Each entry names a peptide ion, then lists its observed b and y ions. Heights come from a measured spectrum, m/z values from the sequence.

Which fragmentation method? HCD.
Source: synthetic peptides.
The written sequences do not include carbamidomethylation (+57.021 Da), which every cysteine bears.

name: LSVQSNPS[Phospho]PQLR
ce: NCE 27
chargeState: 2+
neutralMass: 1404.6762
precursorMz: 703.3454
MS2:
175.119 [16.0] = y1
201.123 [25.0] = b2
288.203 [8.0] = y2
300.192 [6.0] = b3
389.186 [13.0] = y6++
428.250 [17.0] = b4
513.314 [36.0] = y4
515.282 [16.0] = b5
553.753 [21.0] = y9++
603.287 [13.0] = y10++
629.325 [17.0] = b6
646.803 [5.0] = y11++
777.365 [100.0] = y6
891.408 [24.0] = y7
978.440 [66.0] = y8
1106.499 [10.0] = y9

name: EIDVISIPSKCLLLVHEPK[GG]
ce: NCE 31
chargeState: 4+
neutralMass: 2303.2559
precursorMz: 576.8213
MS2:
243.134 [11.0] = b2
261.156 [6.0] = y1
312.659 [1.0] = y4++
358.161 [7.0] = b3
358.208 [34.0] = y2
362.193 [2.0] = y5++
418.735 [1.0] = y6++
457.229 [5.0] = b4
475.277 [3.0] = y7++
487.251 [4.0] = y3
512.285 [20.0] = y12+++
549.980 [3.0] = y13+++
611.834 [2.0] = y9++
616.685 [7.0] = y15+++
624.310 [13.0] = y4
657.345 [3.0] = b6
675.882 [4.0] = y10++
678.366 [1.0] = b12++
719.398 [6.0] = y11++
723.378 [13.0] = y5
734.908 [3.0] = b13++
767.924 [100.0] = y12++
824.466 [10.0] = y13++
836.462 [15.0] = y6
840.984 [3.0] = b15++
867.982 [32.0] = y14++
924.524 [7.0] = y15++
949.547 [5.0] = y7
1062.631 [2.0] = y8
1222.661 [2.0] = y9
1534.841 [1.0] = y12

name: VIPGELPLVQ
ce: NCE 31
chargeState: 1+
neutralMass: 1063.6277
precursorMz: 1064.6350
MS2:
147.076 [5.0] = y1
213.160 [2.0] = b2
246.145 [30.0] = y2
310.213 [38.0] = b3
359.229 [2.0] = y3
456.282 [100.0] = y4
496.277 [21.0] = b5
569.366 [10.0] = y5
609.361 [10.0] = b6
706.413 [36.0] = b7
819.497 [4.0] = b8
852.483 [35.0] = y8
918.566 [4.0] = b9